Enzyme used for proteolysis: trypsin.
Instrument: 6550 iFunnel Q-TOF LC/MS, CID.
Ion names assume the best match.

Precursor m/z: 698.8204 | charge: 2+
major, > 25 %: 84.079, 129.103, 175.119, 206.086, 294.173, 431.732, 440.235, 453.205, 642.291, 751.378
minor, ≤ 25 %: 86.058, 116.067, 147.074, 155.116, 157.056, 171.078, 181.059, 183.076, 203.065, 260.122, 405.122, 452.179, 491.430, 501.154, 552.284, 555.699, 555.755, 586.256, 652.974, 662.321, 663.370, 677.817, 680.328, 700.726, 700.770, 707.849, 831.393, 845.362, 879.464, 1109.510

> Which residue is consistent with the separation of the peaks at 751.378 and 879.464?
Peak-to-peak difference 128.086; matches lysine (K), residue mass 128.095.

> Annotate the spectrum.
imm(K-NH3) at 84.08, a1 at 86.06, y1 at 175.12, b2-H2O at 183.08, internal SD at 203.07, a3 at 260.12, internal SSDD at 405.12, y7-NH3^2 at 431.73, y7^2 at 440.24, y3 at 453.21, y4 at 552.28, y11^2 at 642.29, y5-H2O at 662.32, y5 at 680.33, y6 at 751.38, b8 at 845.36, y7 at 879.46, y9 at 1109.51

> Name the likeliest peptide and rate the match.
[Acetyl]-ASSDDKAQVYDR
Chance of being right: 99%
Also possible: none close

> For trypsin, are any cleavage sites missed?
Cleavage was missed after K6, for a total of 1.